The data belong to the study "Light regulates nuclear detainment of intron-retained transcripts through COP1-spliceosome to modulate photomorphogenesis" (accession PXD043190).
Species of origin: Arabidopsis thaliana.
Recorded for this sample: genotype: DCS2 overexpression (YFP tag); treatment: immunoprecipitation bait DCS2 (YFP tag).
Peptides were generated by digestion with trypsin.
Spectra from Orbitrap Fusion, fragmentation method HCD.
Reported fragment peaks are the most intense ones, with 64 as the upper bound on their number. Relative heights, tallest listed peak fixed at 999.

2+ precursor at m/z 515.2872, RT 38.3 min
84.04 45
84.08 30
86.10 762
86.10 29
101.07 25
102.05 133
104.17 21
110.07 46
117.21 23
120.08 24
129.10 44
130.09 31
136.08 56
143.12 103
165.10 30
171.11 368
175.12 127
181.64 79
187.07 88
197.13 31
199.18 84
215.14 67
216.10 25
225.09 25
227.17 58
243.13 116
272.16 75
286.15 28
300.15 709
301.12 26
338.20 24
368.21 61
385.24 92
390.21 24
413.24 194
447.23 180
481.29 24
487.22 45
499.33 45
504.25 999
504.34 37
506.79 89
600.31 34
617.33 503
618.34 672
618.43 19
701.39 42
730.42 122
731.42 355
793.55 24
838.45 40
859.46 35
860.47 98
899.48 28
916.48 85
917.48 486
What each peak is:
- y1 +R, 175.12
- y3 +SQ, 390.21
- y4 +G, 447.23
- y5 +G, 504.25
- y6 +I, 617.33
- y7 +L, 730.42
- y8 +E, 859.46
- y9 +G, 916.48
- b2 +IG, 171.11
- b3 +E, 300.15
- b4 +L, 413.24
- y2-NH3, 286.15
- y5-NH3, 487.22
- a2, 143.12
- a3, 272.16
- a4, 385.24
- internal GE, 187.07
- internal LI-CO, 199.18
- internal EL-CO, 215.14
- internal SQ, 216.10
- internal LI, 227.17
- internal EL, 243.13
- immonium E-H2O, 84.04
- immonium L/I, 86.10
- immonium Q, 101.07
- immonium E, 102.05
Leading candidate: IGELIGGSQR
Chance of being right: 0.99
PTMs: none
Chemical formula: C43H76N14O15
Mass error: -1.6 ppm
Share of listed intensity explained: 66%
Backbone bonds with an ion: 8 of 9
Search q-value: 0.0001
Observed mass: 1028.560 Da
Residues the ladder does not order: S8-Q9